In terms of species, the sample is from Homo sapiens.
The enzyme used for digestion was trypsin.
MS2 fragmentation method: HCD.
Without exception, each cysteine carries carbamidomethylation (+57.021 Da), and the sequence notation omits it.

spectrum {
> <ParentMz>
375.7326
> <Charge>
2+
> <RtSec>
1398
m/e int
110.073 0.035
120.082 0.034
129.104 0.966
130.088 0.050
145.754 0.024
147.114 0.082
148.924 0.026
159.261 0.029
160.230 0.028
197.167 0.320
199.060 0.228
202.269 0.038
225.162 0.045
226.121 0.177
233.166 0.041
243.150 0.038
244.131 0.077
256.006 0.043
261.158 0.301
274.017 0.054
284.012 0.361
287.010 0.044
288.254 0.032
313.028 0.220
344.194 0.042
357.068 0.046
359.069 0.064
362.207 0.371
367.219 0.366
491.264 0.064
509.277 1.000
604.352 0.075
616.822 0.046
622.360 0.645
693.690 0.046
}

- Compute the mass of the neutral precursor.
  M = (m/z − 1.00728) × 2 = 749.451 Da.

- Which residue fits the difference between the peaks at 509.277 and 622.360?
  With a residue mass of 113.084, leucine or isoleucine (L/I) matches the gap of 113.083.

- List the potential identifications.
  {"KIFTNK": "99%"}

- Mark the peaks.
  imm(F) = 120.082 | y1-H2O+ = 129.104 | y1-NH3+ = 130.088 | y1+ = 147.114 | b2-NH3+ = 225.162 | y2-H2O+ = 243.150 | y2-NH3+ = 244.131 | y2+ = 261.158 | y3-H2O+ = 344.194 | y3+ = 362.207 | precursor-NH3++ = 367.219 | y4-H2O+ = 491.264 | y4+ = 509.277 | b5+ = 604.352 | y5+ = 622.360